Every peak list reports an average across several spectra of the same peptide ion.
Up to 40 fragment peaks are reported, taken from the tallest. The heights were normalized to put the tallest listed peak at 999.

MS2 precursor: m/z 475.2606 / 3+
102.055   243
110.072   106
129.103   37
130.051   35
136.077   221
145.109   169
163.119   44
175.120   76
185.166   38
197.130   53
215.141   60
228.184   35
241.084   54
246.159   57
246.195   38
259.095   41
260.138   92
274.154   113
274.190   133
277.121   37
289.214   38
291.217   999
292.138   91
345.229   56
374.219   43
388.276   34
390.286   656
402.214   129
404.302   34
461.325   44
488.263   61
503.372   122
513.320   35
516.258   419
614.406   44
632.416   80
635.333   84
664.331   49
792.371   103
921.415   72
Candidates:
  [+144.1021]-EQNFEEIVK[+144.1021]: 99%
PTMs: an iTRAQ 4-plex tag on the N-terminus and an iTRAQ 4-plex tag on K9
Share of listed intensity explained: 73%
Protein: Signal peptidase complex subunit 2 (SPC25, Q9NFA0)
Location: 38-46
Order not shown by the fragments: F4-E5
Fragment annotation: E immonium 102.055; intact tag 145.109; EE-H2O internal 241.084; a1 246.159; EE internal 259.095; b1 274.154; y1-NH3 274.190; FE internal 277.121; y1 291.217; a2 374.219; y2 390.286; b2 402.214; a3 488.263; y3 503.372; b3 516.258; y4-H2O 614.406; y4 632.416; b5 792.371; b6 921.415

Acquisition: Sampled organism(s): Plasmodium falciparum. Method used for fragmentation: HCD.